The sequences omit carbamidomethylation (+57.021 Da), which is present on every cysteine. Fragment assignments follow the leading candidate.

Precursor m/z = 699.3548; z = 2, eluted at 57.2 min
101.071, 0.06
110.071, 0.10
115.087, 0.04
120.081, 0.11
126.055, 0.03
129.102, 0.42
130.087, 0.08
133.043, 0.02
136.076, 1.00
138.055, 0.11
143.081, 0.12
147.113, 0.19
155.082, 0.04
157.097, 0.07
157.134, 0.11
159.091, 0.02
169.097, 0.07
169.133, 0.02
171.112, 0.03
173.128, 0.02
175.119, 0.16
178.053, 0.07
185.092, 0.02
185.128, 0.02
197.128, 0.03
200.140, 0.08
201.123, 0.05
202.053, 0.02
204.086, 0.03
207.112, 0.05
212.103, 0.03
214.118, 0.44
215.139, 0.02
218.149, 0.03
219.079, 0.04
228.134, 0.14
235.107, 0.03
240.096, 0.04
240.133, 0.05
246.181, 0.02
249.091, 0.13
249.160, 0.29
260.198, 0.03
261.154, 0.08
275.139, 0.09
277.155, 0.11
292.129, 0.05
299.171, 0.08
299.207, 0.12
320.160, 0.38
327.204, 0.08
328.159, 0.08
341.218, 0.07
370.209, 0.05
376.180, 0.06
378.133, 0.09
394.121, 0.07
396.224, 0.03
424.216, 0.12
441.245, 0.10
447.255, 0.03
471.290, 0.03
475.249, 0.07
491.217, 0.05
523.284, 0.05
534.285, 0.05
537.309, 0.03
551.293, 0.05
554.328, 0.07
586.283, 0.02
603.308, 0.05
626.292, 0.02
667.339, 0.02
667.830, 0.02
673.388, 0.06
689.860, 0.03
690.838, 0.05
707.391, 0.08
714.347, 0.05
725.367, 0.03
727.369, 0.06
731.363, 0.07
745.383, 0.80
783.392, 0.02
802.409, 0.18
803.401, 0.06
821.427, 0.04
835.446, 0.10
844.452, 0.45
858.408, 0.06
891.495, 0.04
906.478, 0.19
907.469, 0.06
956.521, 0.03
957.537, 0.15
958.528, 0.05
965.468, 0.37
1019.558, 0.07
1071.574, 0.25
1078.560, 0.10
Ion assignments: y1 +K at 147.113, y2 +N at 261.154, y3 +D at 376.180, y4 +V at 475.249, y5 +Q at 603.308, y6 +Q at 731.363, y7 +A at 802.409, y8 +Y at 965.468, y9 +I at 1078.560, b2 +GV at 157.097, b3 +Y at 320.160, b6 +IYA at 667.339, y1-NH3 at 130.087, y5-NH3 at 586.283, y6-NH3 at 714.347, a2 at 129.102, parent-NH3(2+) at 690.838, int. AQQ at 328.159, Q immonium at 101.071, Y immonium at 136.076
Peptide candidates:
- GVYIYAQQVDNK 99%
Chemical formula: C63H96N16O20; Calculated mass: 1396.6987 Da; Mass error: -2.6 ppm; Matched intensity: 33%; Cleavages seen: 10 of 11; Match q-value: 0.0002; Precursor neutral mass: 1396.695 Da; Stretches of unproven order: G1-V2

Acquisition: The proteins underwent trypsin digestion.